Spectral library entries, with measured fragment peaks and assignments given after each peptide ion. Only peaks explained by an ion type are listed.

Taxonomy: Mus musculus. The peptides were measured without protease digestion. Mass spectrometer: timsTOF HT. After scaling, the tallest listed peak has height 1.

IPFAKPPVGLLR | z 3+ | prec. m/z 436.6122
[316.16:0.066] internal PFA
[376.25:0.195] y7++
[398.92:0.131] y11+++
[458.31:0.192] y4+
[475.81:0.024] y9++
[541.31:0.030] internal PFAKP
[549.34:0.076] y10++
[549.85:0.095] y10++ iso1
[557.38:0.026] y5+
[597.87:0.111] y11++
[654.43:0.227] y6+
[751.48:1.000] y7+
[879.58:0.036] y8+
[950.61:0.043] y9+
ID confidence: 0.99

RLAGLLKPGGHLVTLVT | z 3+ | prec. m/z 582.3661
[350.22:0.110] internal HLV
[511.33:0.125] b5+
[550.84:0.263] b11++
[576.36:0.131] p-H2O+++
[607.38:0.109] b12++
[624.42:0.124] b6+
[656.92:0.401] b13++
[698.44:0.425] b14-H2O++
[698.94:0.453] b14-NH3++
[707.44:0.663] b14++
[752.51:0.104] b7+
[754.98:0.242] b15-H2O++
[763.98:1.000] b15++
[813.51:0.363] b16++
ID confidence: 0.99